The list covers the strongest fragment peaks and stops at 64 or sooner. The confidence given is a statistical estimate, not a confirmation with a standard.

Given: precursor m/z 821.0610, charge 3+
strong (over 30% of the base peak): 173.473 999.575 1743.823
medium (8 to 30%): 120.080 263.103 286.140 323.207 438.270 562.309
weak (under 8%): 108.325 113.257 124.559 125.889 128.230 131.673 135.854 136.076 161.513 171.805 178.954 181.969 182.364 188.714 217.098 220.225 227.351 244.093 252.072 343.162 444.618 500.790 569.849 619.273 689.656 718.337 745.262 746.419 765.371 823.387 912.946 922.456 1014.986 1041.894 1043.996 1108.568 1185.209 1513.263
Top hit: FDLGDAVVDGENDDPRPPNPPKP (90%)
Formula: C107H161N29O38; Theoretical neutral mass: 2460.1557 Da; Precursor error: +2.2 ppm; Backbone bonds with an ion: 8 of 22; From protein: CD99 antigen (CD99, P14209); Protein's organism: Homo sapiens; Stretches of unproven order: F1-D2, L3-G4, D5-A6, V8-D9, G10-D14, P15-R16, P17-N19, P20-P23
Peak identities: 438.270 (y4); 746.419 (y7); 999.575 (y9); 765.371 (y14²⁺); 1743.823 (y16); 1014.986 (y19²⁺); 263.103 (b2); 619.273 (b6); 718.337 (b7); 323.207 (y3-H2O); 912.946 (y17-H2O²⁺); 244.093 (internal EN); 286.140 (internal DLG); 343.162 (internal GDAV); 562.309 (internal PRPPN); 120.080 (imm(F))

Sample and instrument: In terms of species, the sample is from Homo sapiens. The sample: material: B lymphoblastoid cells (EBV-transformed), HLA-DQ8 immunopurified peptides; extract: anti-HLA-DQ immunoaffinity, acid elution. Digestion: none; peptides measured without protease treatment. Which instrument? Orbitrap Fusion.